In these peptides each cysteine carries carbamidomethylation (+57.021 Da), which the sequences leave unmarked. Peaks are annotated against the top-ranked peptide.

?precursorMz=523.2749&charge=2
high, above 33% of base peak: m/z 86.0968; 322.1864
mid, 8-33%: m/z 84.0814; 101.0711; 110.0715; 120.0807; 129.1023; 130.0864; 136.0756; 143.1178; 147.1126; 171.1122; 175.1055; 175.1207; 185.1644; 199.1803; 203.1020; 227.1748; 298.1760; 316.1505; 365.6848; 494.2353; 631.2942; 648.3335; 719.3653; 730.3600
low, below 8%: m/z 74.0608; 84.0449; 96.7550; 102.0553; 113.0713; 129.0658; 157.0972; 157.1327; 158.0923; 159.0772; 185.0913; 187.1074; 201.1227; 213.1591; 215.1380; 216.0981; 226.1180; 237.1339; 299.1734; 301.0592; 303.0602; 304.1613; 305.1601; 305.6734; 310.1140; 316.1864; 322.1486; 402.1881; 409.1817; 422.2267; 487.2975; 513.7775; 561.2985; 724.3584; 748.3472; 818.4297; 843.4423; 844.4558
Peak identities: 74.0608 -> a1; 86.0968 -> imm(L/I); 110.0715 -> imm(H); 120.0807 -> imm(F); 158.0923 -> y1-NH3; 175.1055 -> a2; 175.1207 -> y1; 185.0913 -> b2-H2O; 185.1644 -> internal-IV-CO; 203.1020 -> b2; 213.1591 -> internal-IV; 215.1380 -> internal-TI; 237.1339 -> internal-VH; 298.1760 -> b3-H2O; 305.1601 -> y2-NH3; 310.1140 -> internal-HGD; 316.1505 -> y5 2+; 316.1864 -> b3; 322.1864 -> y2; 365.6848 -> y6 2+; 409.1817 -> internal-VHGD; 422.2267 -> y7 2+; 494.2353 -> y4; 631.2942 -> y5; 724.3584 -> b7; 730.3600 -> y6; 843.4423 -> y7
Proposed peptides:
#1 TTIVHGDFR (confidence 99%)
PTMs: none; Chemical formula: C46H72N14O14; Intensity explained: 59%; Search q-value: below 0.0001; Protein: Acyl-CoA dehydrogenase family member 11 (TRIADDRAFT_22230, B3RRY6)

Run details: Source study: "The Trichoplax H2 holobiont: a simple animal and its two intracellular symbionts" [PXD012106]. Origin (species): Trichoplax sp. H2. The sample: material: whole animals. Proteins were proteolysed with trypsin. Run on Q Exactive, fragmented with HCD.